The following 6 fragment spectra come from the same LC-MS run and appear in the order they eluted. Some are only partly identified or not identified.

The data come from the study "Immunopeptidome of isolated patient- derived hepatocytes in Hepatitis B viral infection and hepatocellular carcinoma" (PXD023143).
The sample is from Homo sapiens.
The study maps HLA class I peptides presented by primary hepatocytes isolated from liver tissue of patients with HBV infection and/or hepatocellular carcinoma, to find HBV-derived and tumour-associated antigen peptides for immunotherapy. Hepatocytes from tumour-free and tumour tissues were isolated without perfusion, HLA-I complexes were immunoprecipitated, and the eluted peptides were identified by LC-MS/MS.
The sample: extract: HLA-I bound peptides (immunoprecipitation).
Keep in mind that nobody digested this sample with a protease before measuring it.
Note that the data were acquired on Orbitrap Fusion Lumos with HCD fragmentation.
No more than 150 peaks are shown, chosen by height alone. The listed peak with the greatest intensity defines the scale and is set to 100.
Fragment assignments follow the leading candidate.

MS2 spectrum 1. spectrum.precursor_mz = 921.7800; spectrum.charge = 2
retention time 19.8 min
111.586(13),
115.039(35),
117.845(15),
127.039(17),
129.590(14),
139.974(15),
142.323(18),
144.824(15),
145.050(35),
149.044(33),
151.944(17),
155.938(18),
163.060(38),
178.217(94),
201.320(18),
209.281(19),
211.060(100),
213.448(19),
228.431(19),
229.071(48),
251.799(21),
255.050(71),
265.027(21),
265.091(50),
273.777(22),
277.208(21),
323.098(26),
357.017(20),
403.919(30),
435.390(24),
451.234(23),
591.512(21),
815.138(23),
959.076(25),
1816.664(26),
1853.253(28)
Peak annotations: none
Sequences that fit: no confident match
Neutral mass: 1841.545 Da

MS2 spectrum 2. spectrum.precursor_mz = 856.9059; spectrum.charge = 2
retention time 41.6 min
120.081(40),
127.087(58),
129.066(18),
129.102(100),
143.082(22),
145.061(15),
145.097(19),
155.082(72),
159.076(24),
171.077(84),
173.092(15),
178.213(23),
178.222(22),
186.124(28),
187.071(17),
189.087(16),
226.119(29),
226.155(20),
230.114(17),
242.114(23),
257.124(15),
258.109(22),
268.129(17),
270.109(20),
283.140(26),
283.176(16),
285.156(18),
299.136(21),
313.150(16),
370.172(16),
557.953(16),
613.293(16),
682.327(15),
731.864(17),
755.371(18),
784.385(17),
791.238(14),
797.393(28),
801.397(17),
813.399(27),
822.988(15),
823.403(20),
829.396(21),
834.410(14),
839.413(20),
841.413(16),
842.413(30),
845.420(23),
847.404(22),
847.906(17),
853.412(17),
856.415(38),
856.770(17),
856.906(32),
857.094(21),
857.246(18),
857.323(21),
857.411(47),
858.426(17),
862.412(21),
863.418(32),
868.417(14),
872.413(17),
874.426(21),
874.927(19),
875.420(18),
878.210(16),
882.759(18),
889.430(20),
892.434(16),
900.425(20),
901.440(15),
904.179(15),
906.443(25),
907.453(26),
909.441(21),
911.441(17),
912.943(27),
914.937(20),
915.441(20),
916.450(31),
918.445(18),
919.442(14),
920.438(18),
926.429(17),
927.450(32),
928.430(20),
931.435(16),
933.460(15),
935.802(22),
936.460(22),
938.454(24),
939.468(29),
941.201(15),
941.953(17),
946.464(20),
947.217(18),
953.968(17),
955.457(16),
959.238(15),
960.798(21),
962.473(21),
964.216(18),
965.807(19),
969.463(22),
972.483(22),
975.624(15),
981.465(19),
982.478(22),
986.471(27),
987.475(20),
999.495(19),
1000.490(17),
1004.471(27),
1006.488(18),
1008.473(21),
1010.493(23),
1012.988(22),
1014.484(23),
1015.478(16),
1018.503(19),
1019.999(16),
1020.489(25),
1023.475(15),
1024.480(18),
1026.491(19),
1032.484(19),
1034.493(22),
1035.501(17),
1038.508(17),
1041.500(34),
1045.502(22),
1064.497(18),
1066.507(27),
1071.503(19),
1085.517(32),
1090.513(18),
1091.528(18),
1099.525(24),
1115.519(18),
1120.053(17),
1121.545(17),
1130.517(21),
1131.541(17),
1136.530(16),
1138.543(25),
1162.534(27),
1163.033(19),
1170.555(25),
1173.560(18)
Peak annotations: none
Sequences that fit: none found
Neutral mass: 1711.797 Da

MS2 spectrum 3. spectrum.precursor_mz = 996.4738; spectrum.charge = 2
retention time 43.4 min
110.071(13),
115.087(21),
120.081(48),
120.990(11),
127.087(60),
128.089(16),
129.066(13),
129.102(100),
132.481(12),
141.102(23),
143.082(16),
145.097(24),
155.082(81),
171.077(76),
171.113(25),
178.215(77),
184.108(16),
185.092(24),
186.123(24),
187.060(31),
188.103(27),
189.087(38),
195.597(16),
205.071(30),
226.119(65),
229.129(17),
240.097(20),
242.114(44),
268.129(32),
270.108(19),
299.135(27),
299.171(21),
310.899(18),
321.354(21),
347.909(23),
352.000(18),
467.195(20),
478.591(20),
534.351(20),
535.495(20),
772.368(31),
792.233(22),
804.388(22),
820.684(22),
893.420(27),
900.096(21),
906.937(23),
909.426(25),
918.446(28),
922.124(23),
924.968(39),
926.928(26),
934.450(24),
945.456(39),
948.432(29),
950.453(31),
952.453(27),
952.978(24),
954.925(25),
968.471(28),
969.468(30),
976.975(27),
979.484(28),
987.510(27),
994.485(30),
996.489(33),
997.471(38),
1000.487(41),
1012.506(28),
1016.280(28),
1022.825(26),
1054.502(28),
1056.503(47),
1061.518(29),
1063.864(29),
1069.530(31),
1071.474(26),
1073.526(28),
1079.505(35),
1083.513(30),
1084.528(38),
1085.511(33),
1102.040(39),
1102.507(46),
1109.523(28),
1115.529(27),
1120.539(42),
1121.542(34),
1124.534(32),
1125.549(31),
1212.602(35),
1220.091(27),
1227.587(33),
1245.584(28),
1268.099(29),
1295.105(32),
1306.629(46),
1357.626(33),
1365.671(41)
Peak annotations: none
Sequences that fit: not identified
Neutral mass: 1990.933 Da

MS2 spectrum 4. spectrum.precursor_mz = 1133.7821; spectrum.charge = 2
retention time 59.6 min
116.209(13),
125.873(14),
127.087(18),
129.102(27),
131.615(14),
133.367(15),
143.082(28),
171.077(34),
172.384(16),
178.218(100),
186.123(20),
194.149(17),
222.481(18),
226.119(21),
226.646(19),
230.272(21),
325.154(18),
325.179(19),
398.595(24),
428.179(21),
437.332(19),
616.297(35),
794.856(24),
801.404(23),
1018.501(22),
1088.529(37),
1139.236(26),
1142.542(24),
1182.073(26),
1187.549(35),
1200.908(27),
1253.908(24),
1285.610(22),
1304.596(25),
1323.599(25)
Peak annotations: none
Sequences that fit: unassigned
Neutral mass: 2265.550 Da

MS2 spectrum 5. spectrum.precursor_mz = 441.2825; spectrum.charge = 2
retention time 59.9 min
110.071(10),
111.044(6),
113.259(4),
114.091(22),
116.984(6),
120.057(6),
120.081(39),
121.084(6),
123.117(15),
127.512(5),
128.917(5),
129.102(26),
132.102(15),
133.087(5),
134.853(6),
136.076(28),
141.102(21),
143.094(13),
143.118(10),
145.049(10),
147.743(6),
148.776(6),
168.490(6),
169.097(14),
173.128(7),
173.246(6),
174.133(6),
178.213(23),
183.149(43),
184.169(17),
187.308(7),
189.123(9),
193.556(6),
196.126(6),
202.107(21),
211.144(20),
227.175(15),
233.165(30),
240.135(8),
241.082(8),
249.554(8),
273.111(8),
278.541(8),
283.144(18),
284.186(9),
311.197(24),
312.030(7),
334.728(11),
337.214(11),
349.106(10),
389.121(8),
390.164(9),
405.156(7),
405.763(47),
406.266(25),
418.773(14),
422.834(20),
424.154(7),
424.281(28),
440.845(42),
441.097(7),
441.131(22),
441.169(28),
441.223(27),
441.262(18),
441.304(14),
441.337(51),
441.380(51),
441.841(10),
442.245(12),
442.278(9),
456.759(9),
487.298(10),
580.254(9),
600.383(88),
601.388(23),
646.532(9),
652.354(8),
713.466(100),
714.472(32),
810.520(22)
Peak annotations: y1-H2O+ (114.091) | y1+ (132.102) | a2+ (141.102) | b2+ (169.097) | y2+ (189.123) | y8++ (405.763) | y8++ iso1 (406.266) | y5+ (487.298) | y6+ (600.383) | y6+ iso1 (601.388) | y7+ (713.466) | y7+ iso1 (714.472) | y8+ (810.520)
Sequences that fit:
1) APILRAAGL	60%
2) APLAQRLL	40%
Neutral mass: 880.550 Da

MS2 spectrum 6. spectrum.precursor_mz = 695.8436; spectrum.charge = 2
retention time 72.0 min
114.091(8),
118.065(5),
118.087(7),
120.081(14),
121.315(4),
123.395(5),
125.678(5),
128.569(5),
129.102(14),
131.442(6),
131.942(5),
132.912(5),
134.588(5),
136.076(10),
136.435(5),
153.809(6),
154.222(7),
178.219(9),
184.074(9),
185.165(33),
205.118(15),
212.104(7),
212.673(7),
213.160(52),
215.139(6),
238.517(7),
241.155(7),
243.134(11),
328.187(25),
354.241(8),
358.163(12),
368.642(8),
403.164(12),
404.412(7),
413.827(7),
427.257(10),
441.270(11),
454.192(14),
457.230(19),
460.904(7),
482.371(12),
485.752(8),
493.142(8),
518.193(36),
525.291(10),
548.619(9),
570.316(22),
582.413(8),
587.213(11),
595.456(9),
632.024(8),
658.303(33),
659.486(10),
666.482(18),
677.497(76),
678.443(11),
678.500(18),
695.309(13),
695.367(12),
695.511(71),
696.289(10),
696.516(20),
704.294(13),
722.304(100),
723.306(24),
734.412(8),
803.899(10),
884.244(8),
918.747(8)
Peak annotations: none
Sequences that fit: none found
Neutral mass: 1389.673 Da